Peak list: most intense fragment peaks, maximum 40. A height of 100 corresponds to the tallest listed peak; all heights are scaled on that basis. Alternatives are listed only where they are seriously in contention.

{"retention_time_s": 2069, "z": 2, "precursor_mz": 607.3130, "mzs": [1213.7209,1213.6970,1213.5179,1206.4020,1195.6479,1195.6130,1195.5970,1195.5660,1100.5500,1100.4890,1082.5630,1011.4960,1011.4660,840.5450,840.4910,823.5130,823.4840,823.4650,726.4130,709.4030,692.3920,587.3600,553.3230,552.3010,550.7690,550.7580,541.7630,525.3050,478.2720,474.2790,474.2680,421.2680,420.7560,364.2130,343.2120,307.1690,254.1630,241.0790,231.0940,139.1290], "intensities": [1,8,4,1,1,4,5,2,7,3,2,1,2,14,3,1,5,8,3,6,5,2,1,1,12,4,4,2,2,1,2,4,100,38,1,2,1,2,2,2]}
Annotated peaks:
- 587.3600: y5
- 840.4910: y7 +PR
- 420.7560: y7++
- 478.2720: y8++ +D
- 541.7630: b9++
- 726.4130: y6-NH3
- 823.4840: y7-NH3
- 241.0790: b2-H2O
- 231.0940: a2
- 254.1630: PR internal
Candidate sequences:
- EEDPREAVRL | 0.90
Modified residues: none; Elemental formula: C50H84N16O19; Monoisotopic mass: 1212.6099 Da; Mass error: +1.3 ppm; Intensity explained: 46%; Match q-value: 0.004; Protein: tRNA endonuclease ANKZF1 (ANKZF1, Q9H8Y5); Location: 350-359; Organism: Homo sapiens; Neutral mass: 1212.611 Da; Order taken from the database: P4-R5, E6-R9

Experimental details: The sample material stems from Homo sapiens. Sample details: strain: LCL 721.220; material: B-lymphoblast cell line; genotype: HLA-B*44:05 with tapasin; extract: MHC class I immunoaffinity purified peptides, acid eluted; fraction: 2. The samples were not digested with a protease. MS/MS acquired on TripleTOF 5600.